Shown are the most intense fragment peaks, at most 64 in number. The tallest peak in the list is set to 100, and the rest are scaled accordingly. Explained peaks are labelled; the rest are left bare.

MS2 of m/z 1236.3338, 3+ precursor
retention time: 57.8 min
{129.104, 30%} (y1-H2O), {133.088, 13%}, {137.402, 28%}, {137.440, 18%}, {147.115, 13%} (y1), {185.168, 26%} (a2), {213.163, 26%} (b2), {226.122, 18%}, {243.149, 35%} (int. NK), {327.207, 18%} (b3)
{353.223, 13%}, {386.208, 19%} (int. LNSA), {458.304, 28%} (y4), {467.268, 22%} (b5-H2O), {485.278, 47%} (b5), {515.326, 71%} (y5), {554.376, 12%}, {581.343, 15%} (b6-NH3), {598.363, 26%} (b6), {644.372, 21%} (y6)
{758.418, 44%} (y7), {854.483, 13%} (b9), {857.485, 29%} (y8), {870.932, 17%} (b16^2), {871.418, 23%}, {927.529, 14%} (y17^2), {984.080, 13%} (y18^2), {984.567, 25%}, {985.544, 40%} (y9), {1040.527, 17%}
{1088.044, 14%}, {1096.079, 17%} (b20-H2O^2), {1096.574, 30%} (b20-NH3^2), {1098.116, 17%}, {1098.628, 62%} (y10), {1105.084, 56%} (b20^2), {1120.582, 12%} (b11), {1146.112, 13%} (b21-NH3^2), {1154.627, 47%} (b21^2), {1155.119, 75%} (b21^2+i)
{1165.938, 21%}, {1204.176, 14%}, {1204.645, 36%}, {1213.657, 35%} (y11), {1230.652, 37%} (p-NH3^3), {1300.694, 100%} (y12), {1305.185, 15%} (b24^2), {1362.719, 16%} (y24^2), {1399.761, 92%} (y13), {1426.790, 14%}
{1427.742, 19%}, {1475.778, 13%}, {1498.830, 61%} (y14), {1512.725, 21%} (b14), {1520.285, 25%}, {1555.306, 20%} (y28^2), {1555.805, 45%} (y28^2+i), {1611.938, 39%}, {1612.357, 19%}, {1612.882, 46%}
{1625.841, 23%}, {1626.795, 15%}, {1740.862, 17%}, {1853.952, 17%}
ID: VLNSAIANAEHNYDLDINKLVVSDIQVNEGPTLK, very high, 99%
Modified residues: none
Elemental formula: C162H264N44O55
Bond coverage: 22 of 33
Observed mass: 3705.980 Da
Stretches of unproven order: V1-L2, S4-A5, A7-A9, N12-D14, L15-D16, N18-L20, P31-L33

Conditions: Sample conditions: material: bacterial cells; medium: meat simulation medium; time: exponential growth phase. The proteins underwent trypsin digestion. Recorded with HCD fragmentation (instrument: Q Exactive HF-X).